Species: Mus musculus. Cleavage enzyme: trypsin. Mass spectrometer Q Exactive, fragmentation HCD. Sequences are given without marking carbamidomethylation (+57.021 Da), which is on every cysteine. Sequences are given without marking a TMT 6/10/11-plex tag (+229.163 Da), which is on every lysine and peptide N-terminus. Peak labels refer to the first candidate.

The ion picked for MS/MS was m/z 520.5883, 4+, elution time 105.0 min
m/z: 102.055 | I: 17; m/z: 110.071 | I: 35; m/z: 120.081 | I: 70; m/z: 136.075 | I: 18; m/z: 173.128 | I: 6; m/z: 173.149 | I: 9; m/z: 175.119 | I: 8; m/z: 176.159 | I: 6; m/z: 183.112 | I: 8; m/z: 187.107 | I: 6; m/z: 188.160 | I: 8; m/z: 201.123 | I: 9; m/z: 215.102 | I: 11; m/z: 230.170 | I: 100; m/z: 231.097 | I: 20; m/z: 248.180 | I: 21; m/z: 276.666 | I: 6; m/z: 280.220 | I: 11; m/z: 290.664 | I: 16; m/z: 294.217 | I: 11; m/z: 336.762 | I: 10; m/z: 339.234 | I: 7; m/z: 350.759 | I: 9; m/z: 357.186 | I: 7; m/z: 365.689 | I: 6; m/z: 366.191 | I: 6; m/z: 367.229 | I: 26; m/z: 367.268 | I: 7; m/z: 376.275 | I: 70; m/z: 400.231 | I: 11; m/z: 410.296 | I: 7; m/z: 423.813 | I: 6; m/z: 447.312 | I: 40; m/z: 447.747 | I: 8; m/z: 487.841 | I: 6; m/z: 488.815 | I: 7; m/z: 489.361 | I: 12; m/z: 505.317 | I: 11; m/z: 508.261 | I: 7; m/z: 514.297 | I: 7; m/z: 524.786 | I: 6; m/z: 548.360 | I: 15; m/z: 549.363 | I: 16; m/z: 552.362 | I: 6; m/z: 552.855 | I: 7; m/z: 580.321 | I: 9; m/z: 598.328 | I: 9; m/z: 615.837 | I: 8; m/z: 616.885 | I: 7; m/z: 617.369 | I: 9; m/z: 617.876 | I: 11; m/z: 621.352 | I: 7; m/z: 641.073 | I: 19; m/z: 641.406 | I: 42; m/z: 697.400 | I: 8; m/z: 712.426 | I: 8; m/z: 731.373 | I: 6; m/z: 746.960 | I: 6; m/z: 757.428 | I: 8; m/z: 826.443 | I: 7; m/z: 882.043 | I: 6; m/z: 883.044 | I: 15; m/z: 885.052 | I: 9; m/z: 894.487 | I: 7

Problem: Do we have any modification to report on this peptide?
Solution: None.

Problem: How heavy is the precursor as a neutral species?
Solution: Neutral mass = 4 × (m/z − 1.00728) = 2078.324 Da.

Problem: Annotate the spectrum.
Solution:
- 376.275: y1+
- 367.268: y2++
- 423.813: y3++
- 487.841: y4++
- 552.362: y5++
- 616.885: y6++
- 746.960: y8++
- 294.217: b1++
- 350.759: b2++
- 488.815: b4++
- 617.369: b6++
- 102.055: imm(E)
- 120.081: imm(F)
- 230.170: cleaved tag
- 617.876: b6++ iso1

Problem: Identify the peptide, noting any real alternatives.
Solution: KLFEEQLKK (0.99)

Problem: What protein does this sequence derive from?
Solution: Tyrosine-protein phosphatase non-receptor type 23 (Ptpn23, Q6PB44), residues 602 to 610.

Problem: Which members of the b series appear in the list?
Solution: b1, b2, b4 and b6.

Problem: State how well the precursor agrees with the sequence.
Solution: The expected m/z is 520.5891, making the error -1.6 ppm.

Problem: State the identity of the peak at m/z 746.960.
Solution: m/z 746.960 is y8++: the last 8 residues (LFEEQLKK), charge 2+.